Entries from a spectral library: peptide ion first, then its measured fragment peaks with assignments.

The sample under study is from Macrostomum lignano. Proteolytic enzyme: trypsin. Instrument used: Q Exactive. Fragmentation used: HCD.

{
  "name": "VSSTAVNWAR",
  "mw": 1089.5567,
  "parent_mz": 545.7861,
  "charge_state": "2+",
  "ions": [[101.071, 6], [101.108, 8], [102.055, 5], [110.072, 10], [111.092, 6], [114.091, 3], [115.087, 4], [116.071, 7], [120.081, 21], [129.066, 3], [129.102, 100], [130.086, 4], [136.076, 18], [141.102, 7], [143.081, 8], [143.118, 9], [145.097, 4], [147.076, 4], [147.113, 4], [153.102, 7], [155.082, 3], [157.060, 3], [158.093, 4, "y1-NH3"], [159.092, 5, "immonium W"], [159.113, 42, "a2"], [161.092, 7], [169.097, 14, "b2-H2O"], [169.134, 10], [171.077, 13], [171.113, 7], [173.092, 11], [175.119, 35, "y1"], [185.128, 5], [185.164, 8], [186.124, 4], [187.071, 5], [187.108, 25, "b2"], [189.087, 4], [197.129, 7], [197.165, 12], [198.087, 4], [199.181, 27], [201.105, 5], [205.097, 3], [211.416, 5], [211.427, 32], [211.440, 8], [211.447, 11], [211.457, 7], [213.160, 6], [214.118, 6], [224.103, 8], [224.176, 3], [227.175, 10], [228.135, 3], [229.118, 4], [229.129, 3, "y2-NH3"], [238.119, 5], [242.113, 11, "STA-H2O internal"], [242.150, 3], [242.186, 6], [243.132, 3], [244.064, 3], [246.156, 11, "y2"], [254.149, 4], [256.129, 6, "b3-H2O"], [258.108, 9], [260.123, 3, "STA internal"], [273.134, 5], [285.157, 3, "AVN internal"], [301.129, 7], [318.181, 4], [323.173, 4], [329.145, 11], [347.155, 3, "SSTA internal"], [357.175, 4, "b4-H2O"], [400.215, 4, "y7-H2O(2+)"], [401.202, 6], [432.235, 12, "y3"], [446.223, 4, "b5"], [460.227, 3], [464.225, 4], [529.250, 7, "y4-NH3"], [531.264, 12], [644.341, 5], [645.348, 46, "y5"], [701.367, 35], [716.384, 39, "y6"], [817.434, 20, "y7"], [831.409, 4], [848.440, 35], [864.422, 30], [868.440, 4], [904.465, 46, "y8"], [955.469, 6], [961.521, 15], [973.477, 4], [977.497, 3], [991.497, 37, "y9"], [1001.469, 4]]
}
Reliability: almost certain, 99%

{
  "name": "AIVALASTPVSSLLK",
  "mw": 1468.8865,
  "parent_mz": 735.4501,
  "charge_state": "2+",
  "ions": [[101.072, 6], [102.055, 4], [104.053, 4], [110.072, 15], [120.081, 42], [129.103, 19, "y1-H2O"], [130.086, 5, "y1-NH3"], [136.076, 9], [141.102, 5], [143.118, 16, "VA-CO internal"], [147.113, 11, "y1"], [157.134, 80, "a2"], [159.092, 8], [159.113, 8, "VS-CO internal"], [169.097, 5, "VS-H2O internal"], [169.134, 7, "PV-CO internal"], [171.113, 22, "VA internal"], [173.129, 5, "SL-CO internal"], [175.119, 5], [183.113, 7, "SL-H2O internal"], [183.149, 6], [185.129, 100, "b2"], [185.165, 5, "IV-CO internal"], [187.108, 7, "VS internal"], [197.129, 10, "PV internal"], [201.124, 6, "SL internal"], [211.145, 9], [213.087, 3], [213.160, 6, "IV internal"], [219.150, 7], [228.134, 4], [229.118, 7], [233.165, 3], [234.145, 6], [239.176, 19], [242.150, 9], [242.187, 6, "y2-H2O"], [247.144, 4], [253.093, 4], [253.191, 4], [254.150, 3], [256.166, 25, "ALA internal"], [258.108, 5], [260.196, 5, "y2"], [266.150, 4, "PVS-H2O internal"], [270.145, 4, "SSL-H2O internal"], [276.134, 4], [284.161, 12, "PVS internal"], [284.197, 94, "b3"], [288.155, 5, "SSL internal"], [298.212, 3], [304.166, 3], [310.212, 8], [312.192, 8], [313.187, 4], [327.203, 14], [327.239, 15, "a4"], [341.254, 5], [352.260, 6], [353.181, 4], [355.197, 6], [355.234, 65, "b4"], [367.197, 6], [369.250, 10], [371.192, 6, "PVSS internal"], [373.280, 6, "y3"], [381.250, 7], [385.208, 4, "STPV internal"], [397.281, 3, "IVAL internal"], [398.275, 4], [423.296, 6], [426.236, 3], [426.270, 13], [440.286, 4], [440.322, 6, "a5"], [456.281, 5], [460.314, 9, "y4"], [466.267, 8], [468.317, 10, "b5"], [480.220, 3], [484.277, 8, "PVSSL internal"], [504.790, 3], [525.303, 5], [539.356, 3, "b6"], [547.346, 20, "y5"], [597.361, 6, "PVSSLL internal"], [604.341, 3], [636.334, 5], [654.344, 4], [725.381, 4], [743.467, 48, "y7"], [749.010, 5], [844.515, 14, "y8"], [931.546, 38, "y9"], [966.556, 3], [1002.585, 47, "y10"], [1115.670, 20, "y11"], [1186.706, 13, "y12"], [1199.653, 4], [1285.771, 3, "y13"]]
}
Reliability: almost certain, 99%

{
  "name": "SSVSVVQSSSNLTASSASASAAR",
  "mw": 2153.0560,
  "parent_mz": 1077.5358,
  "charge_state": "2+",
  "ions": [[101.072, 6, "immonium Q"], [129.103, 4], [138.055, 4], [159.113, 9, "SV-CO internal"], [169.097, 6, "SV-H2O internal"], [175.071, 12, "b2"], [175.119, 27, "y1"], [187.108, 25, "SV internal"], [198.088, 4, "QS-H2O internal"], [199.144, 4, "VV internal"], [204.087, 5], [211.108, 4], [216.098, 8, "QS internal"], [228.135, 22, "VQ internal"], [229.119, 5], [238.118, 6], [246.156, 13, "y2"], [256.129, 48, "b3-H2O"], [268.166, 19, "VSV-H2O internal"], [274.140, 22, "b3"], [280.129, 4], [286.176, 17, "VSV internal"], [290.113, 6], [297.156, 4, "VQS-H2O internal"], [298.141, 5], [307.140, 12], [308.125, 4], [310.177, 6], [315.166, 12, "VQS internal"], [317.193, 12, "y3"], [325.151, 40], [327.202, 7, "VVQ internal"], [328.186, 8], [337.187, 6], [343.161, 100, "b4-H2O"], [355.198, 21], [361.172, 32, "b4"], [373.208, 8, "SVSV internal"], [384.189, 7], [385.245, 4, "VSVV internal"], [396.224, 13], [397.207, 8], [404.225, 28, "y4"], [406.208, 21], [414.235, 23, "SVVQ internal"], [415.215, 5], [424.219, 77], [432.246, 16, "a5"], [442.230, 95, "b5-H2O"], [454.266, 6], [460.240, 31, "b5"], [471.216, 4], [475.263, 17, "y5"], [483.256, 8], [484.238, 4], [489.231, 6], [496.278, 6], [501.266, 6], [511.252, 4], [513.304, 6], [523.288, 18], [531.313, 5, "a6"], [534.268, 4], [541.298, 22, "b6-H2O"], [552.278, 6], [559.309, 17, "b6"], [562.295, 32, "y6"], [570.287, 6], [588.298, 3], [600.262, 7], [633.333, 22, "y7"], [639.311, 4], [651.348, 5], [669.356, 6, "b7-H2O"], [687.370, 5, "b7"], [720.364, 32, "y8"], [756.392, 4, "b8-H2O"], [774.398, 6, "b8"], [789.380, 9, "y9-H2O"], [807.396, 61, "y9"], [878.433, 59, "y10"], [961.466, 4, "y11-H2O"], [979.481, 96, "y11"], [1092.565, 31, "y12"], [1175.590, 8, "b12"], [1206.608, 33, "y13"], [1276.613, 5], [1293.639, 48, "y14"], [1362.677, 4], [1380.672, 62, "y15"], [1449.695, 8, "y16-H2O"], [1450.685, 10, "y16-NH3"], [1467.704, 97, "y16"], [1560.741, 4], [1577.755, 12, "y17-H2O"], [1578.740, 23, "y17-NH3"], [1595.763, 83, "y17"], [1677.813, 7, "y18-NH3"], [1694.832, 53, "y18"], [1793.886, 4, "y19"]]
}
Reliability: almost certain, 99%